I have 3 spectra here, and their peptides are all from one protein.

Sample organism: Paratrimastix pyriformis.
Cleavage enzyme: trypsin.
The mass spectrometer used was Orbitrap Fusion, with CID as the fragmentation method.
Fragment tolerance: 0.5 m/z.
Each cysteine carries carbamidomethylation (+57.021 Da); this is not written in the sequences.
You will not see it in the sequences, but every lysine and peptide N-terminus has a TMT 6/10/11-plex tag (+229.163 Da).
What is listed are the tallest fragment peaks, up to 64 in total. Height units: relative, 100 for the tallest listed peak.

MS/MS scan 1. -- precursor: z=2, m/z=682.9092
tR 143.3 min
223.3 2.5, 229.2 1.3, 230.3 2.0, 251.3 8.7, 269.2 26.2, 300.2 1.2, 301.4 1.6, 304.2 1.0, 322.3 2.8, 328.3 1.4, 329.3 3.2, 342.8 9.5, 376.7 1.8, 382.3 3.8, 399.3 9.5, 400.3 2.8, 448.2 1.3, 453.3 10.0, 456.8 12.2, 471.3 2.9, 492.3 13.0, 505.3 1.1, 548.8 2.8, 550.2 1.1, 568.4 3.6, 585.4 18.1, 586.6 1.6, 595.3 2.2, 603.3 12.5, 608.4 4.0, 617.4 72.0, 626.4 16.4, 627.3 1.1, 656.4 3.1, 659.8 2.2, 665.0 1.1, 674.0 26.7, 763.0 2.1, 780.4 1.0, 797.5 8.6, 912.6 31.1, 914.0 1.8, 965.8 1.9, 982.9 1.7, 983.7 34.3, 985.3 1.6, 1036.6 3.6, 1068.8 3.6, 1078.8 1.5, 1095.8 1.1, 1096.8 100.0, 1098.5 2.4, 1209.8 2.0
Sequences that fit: {"VAANVLDALHL": "high, 99%"}
Matched peaks: 251.3 y2-18 | 269.2 y2 | 329.3 b1 | 400.3 b2 | 453.3 y4 or b3-18 | 471.3 b3 | 585.4 b4 | 617.4 b10(2+) | 674.0 prec-18(2+) | 797.5 b6 | 912.6 b7 | 983.7 b8 | 1036.6 y10 | 1068.8 a9 | 1096.8 b9

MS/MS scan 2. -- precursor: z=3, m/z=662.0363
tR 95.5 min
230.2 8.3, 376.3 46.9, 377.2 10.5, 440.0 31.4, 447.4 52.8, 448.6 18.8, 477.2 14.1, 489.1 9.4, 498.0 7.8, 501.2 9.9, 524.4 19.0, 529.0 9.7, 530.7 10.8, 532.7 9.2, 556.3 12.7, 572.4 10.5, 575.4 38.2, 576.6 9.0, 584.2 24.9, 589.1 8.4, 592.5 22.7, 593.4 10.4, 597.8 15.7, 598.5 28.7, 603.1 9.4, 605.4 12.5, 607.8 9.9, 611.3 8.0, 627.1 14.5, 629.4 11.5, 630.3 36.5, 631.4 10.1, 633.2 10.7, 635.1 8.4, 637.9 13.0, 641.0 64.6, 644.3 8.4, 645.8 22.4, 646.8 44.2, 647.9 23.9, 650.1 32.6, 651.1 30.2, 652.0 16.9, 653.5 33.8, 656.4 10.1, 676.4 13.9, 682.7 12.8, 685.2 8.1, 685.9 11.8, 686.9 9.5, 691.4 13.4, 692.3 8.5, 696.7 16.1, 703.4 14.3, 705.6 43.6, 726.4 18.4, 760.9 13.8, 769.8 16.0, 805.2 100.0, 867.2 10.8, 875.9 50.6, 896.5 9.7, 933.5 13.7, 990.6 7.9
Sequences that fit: {"VYLSAGLGGM[+15.9949]SGAQAK": "high, 99%"}
Matched peaks: 376.3 y1 | 377.2 y1 13C | 447.4 y2 | 498.0 y8(2+) | 524.4 b9(2+) | 575.4 y3 | 576.6 y3 13C | 605.4 b3 | 611.3 y11(2+) | 629.4 y4-17 | 646.8 y12(2+) | 656.4 prec-18(3+) | 703.4 y5 | 705.6 b13(2+) | 805.2 b15(2+) | 933.5 b7 | 990.6 b8

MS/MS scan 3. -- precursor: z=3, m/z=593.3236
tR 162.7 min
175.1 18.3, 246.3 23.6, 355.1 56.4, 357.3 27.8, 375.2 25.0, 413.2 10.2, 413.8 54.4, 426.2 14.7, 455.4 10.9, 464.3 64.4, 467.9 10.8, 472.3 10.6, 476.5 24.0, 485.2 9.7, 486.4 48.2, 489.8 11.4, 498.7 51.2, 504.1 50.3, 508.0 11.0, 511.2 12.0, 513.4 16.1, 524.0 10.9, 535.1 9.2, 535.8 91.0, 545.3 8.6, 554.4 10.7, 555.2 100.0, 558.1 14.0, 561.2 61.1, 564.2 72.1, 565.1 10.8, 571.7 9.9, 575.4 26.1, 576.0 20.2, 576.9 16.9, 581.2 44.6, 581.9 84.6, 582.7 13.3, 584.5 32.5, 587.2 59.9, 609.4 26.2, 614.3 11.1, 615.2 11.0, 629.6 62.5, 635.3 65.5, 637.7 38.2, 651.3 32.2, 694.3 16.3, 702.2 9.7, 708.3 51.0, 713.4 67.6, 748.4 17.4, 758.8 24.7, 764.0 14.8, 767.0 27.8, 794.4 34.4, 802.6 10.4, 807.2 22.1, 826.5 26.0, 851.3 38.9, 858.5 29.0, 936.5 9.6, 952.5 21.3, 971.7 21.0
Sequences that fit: {"IAAEVLTSLM[+15.9949]EEAR": "high, 99%"}
Matched peaks: 175.1 y1 | 375.2 y3 | 426.2 y7(2+) | 455.4 b7-18(2+) | 464.3 b7(2+) | 476.5 y8(2+) | 498.7 b8-18(2+) | 504.1 y4 | 508.0 b8(2+) | 564.2 b9(2+) | 587.2 prec-18(3+) | 614.3 b4 | 637.7 b10(2+) | 651.3 y5 | 713.4 b5 | 767.0 b12(2+) | 802.6 b13(2+) | 826.5 b6 | 851.3 y7 | 952.5 y8

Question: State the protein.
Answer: urocanate hydratase (PAPYR_5116, A0ABQ8UQS3).

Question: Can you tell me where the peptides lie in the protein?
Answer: VYLSAGLGGMSGAQAK (242-257), IAAEVLTSLMEEAR (463-476), VAANVLDALHL (669-679).

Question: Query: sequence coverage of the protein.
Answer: 41 of the 679 residues, or 6%.